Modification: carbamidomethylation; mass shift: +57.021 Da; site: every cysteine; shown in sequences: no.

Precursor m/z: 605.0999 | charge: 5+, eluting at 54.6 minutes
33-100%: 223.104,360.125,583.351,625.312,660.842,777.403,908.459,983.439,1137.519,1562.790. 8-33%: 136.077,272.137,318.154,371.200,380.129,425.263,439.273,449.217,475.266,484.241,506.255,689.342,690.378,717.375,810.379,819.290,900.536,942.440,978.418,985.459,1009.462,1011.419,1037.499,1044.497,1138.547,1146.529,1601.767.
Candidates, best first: {"WMHPSQELQIIGTYAQTEMGHGTHLR": "strong"}
Mass error: +8.1 ppm
Explained intensity: 18%
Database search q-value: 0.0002
Source protein: Peroxisomal acyl-coenzyme A oxidase 1 (Acox1, Q9R0H0)
Protein's organism: Mus musculus
Neutral mass: 3020.463 Da
Residues whose order the peaks leave open: W1-L8, I10-G12, T13-Q16, M19-T23, H24-R26
Assignments:
| m/z | ion |
|---|---|
| 136.077 | Imm-Y |
| 425.263 | y3 |
| 908.459 | y8 |
| 1009.462 | b8 |
| 1037.499 | y9 |
| 1137.519 | b9 |
| 1138.547 | y10 |
| 1601.767 | y14 |

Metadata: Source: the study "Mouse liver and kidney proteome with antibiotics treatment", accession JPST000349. Sample from Mus musculus. Protease used: trypsin. MS used: TripleTOF 5600.